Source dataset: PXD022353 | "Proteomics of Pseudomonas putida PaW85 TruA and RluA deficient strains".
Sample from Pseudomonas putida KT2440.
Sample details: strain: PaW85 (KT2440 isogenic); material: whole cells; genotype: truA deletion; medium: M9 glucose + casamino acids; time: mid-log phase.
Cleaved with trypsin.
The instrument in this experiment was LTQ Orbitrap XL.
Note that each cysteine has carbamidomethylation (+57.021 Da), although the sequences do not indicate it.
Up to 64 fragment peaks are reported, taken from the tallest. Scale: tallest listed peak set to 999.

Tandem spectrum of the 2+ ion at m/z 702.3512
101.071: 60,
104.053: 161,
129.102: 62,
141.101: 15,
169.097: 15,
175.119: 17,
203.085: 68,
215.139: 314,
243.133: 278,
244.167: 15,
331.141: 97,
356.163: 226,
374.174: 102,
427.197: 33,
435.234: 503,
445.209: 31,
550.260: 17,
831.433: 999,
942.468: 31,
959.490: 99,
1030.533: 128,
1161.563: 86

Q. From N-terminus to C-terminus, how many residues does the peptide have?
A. 12 residues in total.

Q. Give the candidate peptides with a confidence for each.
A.
- EIMAQPALDPYR (prob. 0.99)

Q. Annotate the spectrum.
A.
175.119 y1
435.234 y3
550.260 y4
831.433 y7
959.490 y8
1030.533 y9
1161.563 y10
243.133 b2
374.174 b3
445.209 b4
942.468 y8-NH3
356.163 b3-H2O
427.197 b4-H2O
215.139 a2
141.101 internal PA-CO
169.097 internal PA
203.085 internal MA
331.141 internal MAQ
101.071 Imm-Q
104.053 Imm-M

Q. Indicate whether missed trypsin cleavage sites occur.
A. No missed sites.

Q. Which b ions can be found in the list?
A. b2, b3 and b4.